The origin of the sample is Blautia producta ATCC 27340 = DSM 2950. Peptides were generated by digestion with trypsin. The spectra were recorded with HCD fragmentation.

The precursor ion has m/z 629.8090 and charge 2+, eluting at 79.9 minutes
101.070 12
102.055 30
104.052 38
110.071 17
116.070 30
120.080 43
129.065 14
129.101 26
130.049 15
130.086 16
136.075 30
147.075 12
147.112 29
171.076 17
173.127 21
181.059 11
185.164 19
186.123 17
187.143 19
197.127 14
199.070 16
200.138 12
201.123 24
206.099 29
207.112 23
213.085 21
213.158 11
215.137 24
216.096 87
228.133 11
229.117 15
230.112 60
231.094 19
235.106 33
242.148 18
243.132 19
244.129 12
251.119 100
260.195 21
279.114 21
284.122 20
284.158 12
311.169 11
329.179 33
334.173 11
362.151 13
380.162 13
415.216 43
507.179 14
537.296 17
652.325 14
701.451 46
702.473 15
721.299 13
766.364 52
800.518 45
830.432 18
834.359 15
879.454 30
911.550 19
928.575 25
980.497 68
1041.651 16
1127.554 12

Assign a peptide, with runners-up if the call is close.
MFTINDNYLK, probability 99%

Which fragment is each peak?
104.052 = immonium M, 120.080 = immonium F, 129.101 = y1-H2O+, 130.086 = y1-NH3+, 136.075 = immonium Y, 147.112 = y1+, 251.119 = a2+, 260.195 = y2+, 279.114 = b2+, 362.151 = b3-H2O+, 380.162 = b3+, 507.179 = internal NDNY, 537.296 = y4+, 652.325 = y5+, 766.364 = y6+, 879.454 = y7+, 980.497 = y8+, 1127.554 = y9+
Probably co-isolated: TNLQVVQTILK [z=2] - 216.096 = b2+, 329.179 = b3+, 701.451 = y6+, 800.518 = y7+, 928.575 = y8+